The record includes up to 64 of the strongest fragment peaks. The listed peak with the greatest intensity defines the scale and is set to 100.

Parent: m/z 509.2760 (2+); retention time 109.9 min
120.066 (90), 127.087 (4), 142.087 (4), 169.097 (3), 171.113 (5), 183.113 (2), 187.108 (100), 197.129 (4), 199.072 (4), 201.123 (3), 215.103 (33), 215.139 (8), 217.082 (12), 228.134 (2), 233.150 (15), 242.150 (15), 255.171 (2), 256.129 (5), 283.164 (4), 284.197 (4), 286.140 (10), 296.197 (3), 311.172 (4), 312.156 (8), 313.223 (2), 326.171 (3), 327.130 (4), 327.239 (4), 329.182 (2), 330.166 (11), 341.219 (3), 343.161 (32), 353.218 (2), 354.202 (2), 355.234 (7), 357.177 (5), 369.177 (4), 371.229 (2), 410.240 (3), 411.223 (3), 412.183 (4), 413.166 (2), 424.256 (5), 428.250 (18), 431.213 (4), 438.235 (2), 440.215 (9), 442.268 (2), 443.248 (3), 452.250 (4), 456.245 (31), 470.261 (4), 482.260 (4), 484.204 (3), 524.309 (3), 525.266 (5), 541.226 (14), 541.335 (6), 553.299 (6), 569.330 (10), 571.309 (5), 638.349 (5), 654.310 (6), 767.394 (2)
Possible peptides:
  DVAGLLSEIT, high
Modified residues: none; Elemental formula: C44H76N10O17; Mass error: -1.5 ppm; Intensity explained: 75%; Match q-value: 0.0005; Precursor neutral mass: 1016.537 Da; Residues the ladder does not order: D1-V2, S7-E8
Labelled peaks:
y1 120.066
y2 233.150
b2 215.103
b3 286.140
b4 343.161
b5 456.245
b6 569.330
y2-18 215.139
y4-18 431.213
b5-18 438.235
b7-18 638.349
b8-18 767.394
a2 187.108
a5 428.250
a6 541.335
int VA 171.113
int LS-18 183.113
int SE-18 199.072
int LS 201.123
int SE 217.082
int VAG 228.134
int AGL 242.150
int GLL 284.197
int LSE-18 312.156
int LSE 330.166
int VAGL 341.219
int AGLL 355.234
int GLLS 371.229
int LLSE 443.248

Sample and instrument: The proteins were cleaved with Asp-N. Recorded with HCD fragmentation (instrument: Orbitrap Exploris 480).